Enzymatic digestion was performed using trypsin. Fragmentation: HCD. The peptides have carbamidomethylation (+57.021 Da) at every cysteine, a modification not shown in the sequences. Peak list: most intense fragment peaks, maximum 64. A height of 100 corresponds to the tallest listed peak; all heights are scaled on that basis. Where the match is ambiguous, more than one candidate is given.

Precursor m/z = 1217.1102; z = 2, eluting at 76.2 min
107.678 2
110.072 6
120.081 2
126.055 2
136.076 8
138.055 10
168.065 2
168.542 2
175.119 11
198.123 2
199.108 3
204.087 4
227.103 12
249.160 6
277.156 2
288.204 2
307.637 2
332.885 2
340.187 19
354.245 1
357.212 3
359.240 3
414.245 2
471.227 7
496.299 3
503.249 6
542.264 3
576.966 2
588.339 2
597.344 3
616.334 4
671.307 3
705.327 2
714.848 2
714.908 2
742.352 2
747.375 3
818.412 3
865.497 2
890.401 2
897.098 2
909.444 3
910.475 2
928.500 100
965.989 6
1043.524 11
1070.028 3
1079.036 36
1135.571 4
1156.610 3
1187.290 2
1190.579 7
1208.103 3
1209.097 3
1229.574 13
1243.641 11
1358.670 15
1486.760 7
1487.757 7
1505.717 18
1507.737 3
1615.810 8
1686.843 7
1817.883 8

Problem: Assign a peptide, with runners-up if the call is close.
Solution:
1) YLPELMAEKDSLDPSFTHALR | high

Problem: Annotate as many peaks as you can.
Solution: 110.072 H immonium, 120.081 F immonium, 136.076 Y immonium, 175.119 y1, 199.108 PE-CO internal, 227.103 PE internal, 249.160 a2, 277.156 b2, 288.204 y2, 340.187 LPE internal, 359.240 y3, 471.227 PELM internal, 496.299 y4, 503.249 b4, 542.264 PELMA internal, 588.339 a5, 597.344 y5, 616.334 b5, 671.307 PELMAE internal, 747.375 b6, 818.412 b7, 909.444 y16++, 928.500 y8, 965.989 y17++, 1043.524 y9, 1070.028 y19-H2O++, 1079.036 y19++, 1135.571 y20++, 1156.610 y10, 1190.579 b10, 1208.103 prec-H2O++, 1243.641 y11, 1358.670 y12, 1486.760 y13, 1487.757 y13 isotope, 1505.717 b13, 1615.810 y14, 1686.843 y15, 1817.883 y16

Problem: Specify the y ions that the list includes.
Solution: y1, y2, y3, y4, y5, y8, y9, y10, y11, y12, y13, y14, y15, y16, y17, y19 and y20.

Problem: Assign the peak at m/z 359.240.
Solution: The ion at m/z 359.240 is y3, corresponding to the last 3 residues (ALR), charge 1+.

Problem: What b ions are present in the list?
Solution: b2, b4, b5, b6, b7, b10 and b13.

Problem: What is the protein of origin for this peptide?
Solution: KH domain-containing, RNA-binding, signal transduction-associated protein 3 (KHDRBS3, O75525), residues 5 to 25.